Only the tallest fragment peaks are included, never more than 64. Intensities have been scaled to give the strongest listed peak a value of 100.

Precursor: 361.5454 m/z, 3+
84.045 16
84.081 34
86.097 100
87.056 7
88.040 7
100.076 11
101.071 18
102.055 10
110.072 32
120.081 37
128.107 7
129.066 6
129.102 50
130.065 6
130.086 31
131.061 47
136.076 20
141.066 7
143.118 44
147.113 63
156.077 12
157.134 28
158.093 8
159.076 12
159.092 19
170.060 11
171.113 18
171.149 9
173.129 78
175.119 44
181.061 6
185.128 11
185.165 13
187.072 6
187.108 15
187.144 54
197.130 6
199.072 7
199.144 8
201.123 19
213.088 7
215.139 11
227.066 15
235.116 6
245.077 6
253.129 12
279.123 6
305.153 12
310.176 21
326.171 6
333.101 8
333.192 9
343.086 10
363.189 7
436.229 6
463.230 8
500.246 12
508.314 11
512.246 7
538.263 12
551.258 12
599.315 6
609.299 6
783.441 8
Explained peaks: 84.045 [imm. E-H2O] | 84.081 [imm. K-NH3] | 86.097 [imm. L/I] | 102.055 [imm. E] | 110.072 [imm. H] | 129.102 [y1-H2O+] | 130.086 [y1-NH3+] | 147.113 [y1+] | 173.129 [a2+] | 201.123 [b2+] | 363.189 [y3+] | 500.246 [y4+] | 599.315 [y5+] | 783.441 [y7+]
Candidates:
1. TVVALVHSEK (high)
Elemental formula: C48H83N13O15; Calculated monoisotopic mass: 1081.6132 Da; Explained intensity: 40%; Bond coverage: 6 of 9; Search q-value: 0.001; Protein: Glycolipid transfer protein domain-containing protein (tag-296, A0A3P6NP42); Position in protein: 94-103; Protein's organism: Caenorhabditis elegans; Observed mass: 1081.614 Da; Order not shown by the fragments: T1-V2, A4-L5, S8-E9

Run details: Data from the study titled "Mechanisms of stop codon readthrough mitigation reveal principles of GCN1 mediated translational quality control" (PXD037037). Species listed for the study: Caenorhabditis elegans and Homo sapiens. The proteins underwent trypsin digestion. Instrument: Q Exactive HF; fragmentation: HCD.